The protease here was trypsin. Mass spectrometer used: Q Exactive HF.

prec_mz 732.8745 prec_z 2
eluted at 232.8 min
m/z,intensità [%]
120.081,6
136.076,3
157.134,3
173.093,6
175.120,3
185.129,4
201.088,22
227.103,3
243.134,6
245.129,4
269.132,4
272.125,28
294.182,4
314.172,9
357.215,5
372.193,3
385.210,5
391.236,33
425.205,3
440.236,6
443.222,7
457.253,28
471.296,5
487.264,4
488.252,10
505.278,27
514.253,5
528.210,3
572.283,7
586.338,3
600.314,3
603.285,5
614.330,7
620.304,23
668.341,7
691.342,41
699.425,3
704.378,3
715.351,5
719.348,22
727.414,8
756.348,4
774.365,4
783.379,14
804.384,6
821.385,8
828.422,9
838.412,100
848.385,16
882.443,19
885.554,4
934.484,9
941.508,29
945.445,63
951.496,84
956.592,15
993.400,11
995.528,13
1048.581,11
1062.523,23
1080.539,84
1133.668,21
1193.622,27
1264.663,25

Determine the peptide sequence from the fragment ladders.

From precursor m/z 732.8745 and charge 2+, the neutral mass comes to 1463.734 Da.

y series, reading in from the C-terminus, initial value water plus a proton (19.018):
y2 294.182: +275.164 = a gap that may be F + K (this step gives no order)
y3 391.236: +97.054 = P
y4 505.278: +114.042 = N
y5 620.304: +115.026 = D
y6 691.342: +71.038 = A
y7 838.412: +147.070 = F
y8 951.496: +113.084 = L/I
y9 1080.539: +129.043 = E
y10 1193.622: +113.083 = L/I
y11 1264.663: +71.041 = A
From the final y ion to the whole peptide (MH+): 200.08 = a gap that may be A + E (this step gives no order)

b ions: N-terminus first, starting mass one proton (1.007):
b2 201.088: +200.081 = a gap that may be A + E (this step gives no order)
b3 272.125: +71.037 = A
b4 385.210: +113.085 = L/I
b5 514.253: +129.043 = E

So far the sequence reads [gap 200.081]ALELFADNP[gap 275.164], with masses in place of the unread parts. Read L as L or I.

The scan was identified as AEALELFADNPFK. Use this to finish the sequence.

- AE: calculated 200.080, observed 200.081
- FK: calculated 275.163, observed 275.164
The whole peptide comes to 1463.730 Da, against 1463.734 measured.

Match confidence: confident
Peak labels: {"y7": 838.412, "y8": 951.496, "y9": 1080.539, "y6": 691.342, "y3": 391.236, "b3": 272.125, "y4": 505.278, "y10": 1193.622, "y11": 1264.663, "y5": 620.304, "y9-H2O": 1062.523, "b2": 201.088, "y4-NH3": 488.252, "internal-EAL": 314.172, "y7-NH3": 821.385, "a2": 173.093, "internal-LE": 243.134, "imm(F)": 120.081, "a4": 357.215, "b4": 385.210, "b5": 514.253, "y5-NH3": 603.285, "y2": 294.182, "y4-H2O": 487.264, "internal-AL": 185.129, "internal-PF": 245.129, "internal-AL-CO": 157.134}
Likely co-fragmented peptide: ILYSHLVDYFPEFDGPQR (3+), giving y1 175.120, y4 457.253, y5 572.283, b5 614.330, y6 719.348, b6 727.414, b8 941.508, y8 945.445